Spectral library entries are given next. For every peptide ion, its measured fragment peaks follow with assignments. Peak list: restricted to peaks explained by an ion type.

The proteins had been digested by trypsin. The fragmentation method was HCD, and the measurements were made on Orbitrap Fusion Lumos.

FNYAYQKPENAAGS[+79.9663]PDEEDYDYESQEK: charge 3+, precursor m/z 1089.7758
262.12 37 b2
425.18 23 b3
491.25 23 y4
496.22 25 b4
620.29 15 y5
659.29 12 b5
762.35 16 b14-H3PO4 2+
783.35 16 y6
787.34 24 b6
823.82 48 y13 2+
886.84 15 y15-H3PO4 2+
898.38 26 y7
915.44 19 b7
935.83 17 y15 2+
971.35 18 y16 2+
1006.86 12 y17 2+
1057.11 100 parent-H3PO4 3+
1061.44 22 y8
1084.10 35 parent-NH3 3+
1176.47 26 y9
1176.94 29 y20 2+
1177.44 47 y20 2+ isotope
1240.99 23 y21 2+
1296.50 16 y22-NH3 2+
1305.51 27 y10
1326.61 12 b11
1327.62 13 b11 isotope
1386.54 36 y23 2+
1397.65 25 b12
1422.07 25 y24 2+
1503.59 19 y25 2+
1523.69 25 b14-H3PO4
1646.63 19 y13
Estimated probability: 99%

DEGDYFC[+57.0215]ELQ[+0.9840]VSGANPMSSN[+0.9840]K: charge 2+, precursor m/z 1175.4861
120.08 23 F immonium
129.10 14 y1-H2O
133.04 7 C(cam) immonium
136.08 42 Y immonium
147.11 9 y1
159.08 8 internal EG-CO
187.07 23 internal EG
217.08 14 a2
245.08 26 b2
251.10 22 internal DY-CO
262.14 6 y2
279.10 14 internal DY
290.08 10 internal C[+57.0215]E
302.10 15 b3
308.11 7 internal FC[+57.0215]
349.17 12 y3
399.12 8 b4-H2O
403.17 12 internal C[+57.0215]EL
417.13 28 b4
436.20 29 y4
437.15 7 internal FC[+57.0215]E
518.19 16 internal PMSSN[+0.9840]
552.20 8 a5
580.19 9 b5
646.29 12 y6-H2O
664.30 100 y6
727.26 8 b6
778.34 26 y7
849.38 8 y8
906.40 26 y9
993.43 57 y10
1092.50 28 y11
1203.54 8 y12-H2O
1221.55 17 y12
1334.63 11 y13
1463.67 7 y14
1623.71 7 y15
Estimated probability: 99%